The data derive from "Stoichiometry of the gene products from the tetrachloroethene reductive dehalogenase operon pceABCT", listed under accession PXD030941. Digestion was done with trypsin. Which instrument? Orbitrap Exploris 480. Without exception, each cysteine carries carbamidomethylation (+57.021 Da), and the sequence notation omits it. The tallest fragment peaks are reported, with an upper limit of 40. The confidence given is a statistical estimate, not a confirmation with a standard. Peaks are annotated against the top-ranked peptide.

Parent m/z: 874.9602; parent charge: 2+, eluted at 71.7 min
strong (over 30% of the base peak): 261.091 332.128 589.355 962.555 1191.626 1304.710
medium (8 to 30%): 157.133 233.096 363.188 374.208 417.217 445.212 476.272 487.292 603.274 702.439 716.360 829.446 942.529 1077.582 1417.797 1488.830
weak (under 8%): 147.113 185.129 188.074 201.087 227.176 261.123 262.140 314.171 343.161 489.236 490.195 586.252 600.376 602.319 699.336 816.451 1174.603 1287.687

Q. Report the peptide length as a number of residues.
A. 15 amino acid residues.

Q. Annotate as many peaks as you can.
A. 147.113 (y1 +K) | 262.140 (y2 +D) | 363.188 (y3 +T) | 476.272 (y4 +I) | 589.355 (y5 +L) | 702.439 (y6 +I) | 962.555 (y8 +PY) | 1077.582 (y9 +D) | 1191.626 (y10 +N) | 1304.710 (y11 +L) | 1417.797 (y12 +I) | 1488.830 (y13 +A) | 261.091 (b2 +ME) | 332.128 (b3 +A) | 445.212 (b4 +I) | 1174.603 (y10-NH3) | 1287.687 (y11-NH3) | 233.096 (a2) | 417.217 (a4) | 157.133 (int AI-CO) | 185.129 (int AI) | 201.087 (int EA) | 227.176 (int IL) | 261.123 (int PY) | 314.171 (int EAI) | 343.161 (int LND) | 374.208 (int PYI) | 487.292 (int PYIL) | 489.236 (int DPYI) | 490.195 (int NDPY) | 600.376 (int PYILI)

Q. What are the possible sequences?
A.
  MEAILNDPYILITDK - 0.99

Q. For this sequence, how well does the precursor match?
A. Error -0.4 ppm vs. calculated m/z 874.9606.

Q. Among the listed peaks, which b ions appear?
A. b2, b3 and b4.

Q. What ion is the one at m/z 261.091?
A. The peak at m/z 261.091 is b2: the first 2 residues (ME), charge 1+.